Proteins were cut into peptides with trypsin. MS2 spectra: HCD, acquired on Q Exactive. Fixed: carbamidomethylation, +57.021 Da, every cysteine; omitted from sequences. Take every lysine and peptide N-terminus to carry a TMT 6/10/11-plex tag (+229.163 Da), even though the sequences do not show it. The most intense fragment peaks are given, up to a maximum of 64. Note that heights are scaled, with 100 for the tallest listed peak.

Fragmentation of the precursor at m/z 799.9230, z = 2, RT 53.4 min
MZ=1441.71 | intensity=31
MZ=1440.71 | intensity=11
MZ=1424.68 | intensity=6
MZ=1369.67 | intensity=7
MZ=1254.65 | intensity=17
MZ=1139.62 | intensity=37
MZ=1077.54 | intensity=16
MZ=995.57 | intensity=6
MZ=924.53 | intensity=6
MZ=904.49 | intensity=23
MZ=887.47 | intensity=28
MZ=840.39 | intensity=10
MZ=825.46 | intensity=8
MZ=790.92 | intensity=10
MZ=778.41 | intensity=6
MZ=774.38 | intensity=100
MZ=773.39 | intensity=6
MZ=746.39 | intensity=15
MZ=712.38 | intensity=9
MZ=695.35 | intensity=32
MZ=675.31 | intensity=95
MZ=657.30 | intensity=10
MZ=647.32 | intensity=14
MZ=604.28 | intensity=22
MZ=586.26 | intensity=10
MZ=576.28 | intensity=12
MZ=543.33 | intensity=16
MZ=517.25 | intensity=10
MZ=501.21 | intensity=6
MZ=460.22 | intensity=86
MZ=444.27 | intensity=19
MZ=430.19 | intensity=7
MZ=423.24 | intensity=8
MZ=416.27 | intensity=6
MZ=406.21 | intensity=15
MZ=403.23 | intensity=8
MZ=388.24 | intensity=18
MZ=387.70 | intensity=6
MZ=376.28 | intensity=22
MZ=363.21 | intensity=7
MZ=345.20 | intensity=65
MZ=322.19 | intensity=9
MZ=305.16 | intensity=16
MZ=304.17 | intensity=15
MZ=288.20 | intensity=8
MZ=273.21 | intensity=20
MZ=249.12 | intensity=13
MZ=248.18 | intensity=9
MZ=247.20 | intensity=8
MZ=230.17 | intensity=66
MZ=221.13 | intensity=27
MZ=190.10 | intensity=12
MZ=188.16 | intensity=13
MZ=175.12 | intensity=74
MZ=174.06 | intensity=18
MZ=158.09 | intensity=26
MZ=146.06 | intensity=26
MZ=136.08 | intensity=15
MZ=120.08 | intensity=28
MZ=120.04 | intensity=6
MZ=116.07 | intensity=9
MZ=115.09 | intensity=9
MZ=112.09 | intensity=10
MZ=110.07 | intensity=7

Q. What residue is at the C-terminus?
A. Arginine, R.

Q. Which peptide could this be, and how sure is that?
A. DDGSAVIW(kyn)VTFR (strong, 90%)

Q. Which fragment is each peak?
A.
175.12: y1+
322.19: y2+
423.24: y3+
712.38: y5+
825.46: y6+
924.53: y7+
995.57: y8+
1139.62: y10+
1254.65: y11+
345.20: b1+
460.22: b2+
517.25: b3+
604.28: b4+
675.31: b5+
774.38: b6+
887.47: b7+
1077.54: b8+
158.09: y1-NH3+
305.16: y2-NH3+
406.21: y3-NH3+
695.35: y5-NH3+
586.26: b4-H2O+
657.30: b5-H2O+
576.28: a4+
647.32: a5+
746.39: a6+
790.92: precursor-H2O++
221.13: int TF-CO
249.12: int TF
304.17: int IW(kyn)
403.23: int VIW(kyn)
112.09: imm(R-NH3)
120.08: imm(F)
230.17: whole tag

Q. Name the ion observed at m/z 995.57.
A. Ion: y8+. m/z: 995.57. Corresponds to the last 8 residues (AVIWVTFR), charge 1+.

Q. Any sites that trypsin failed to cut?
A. No site was missed.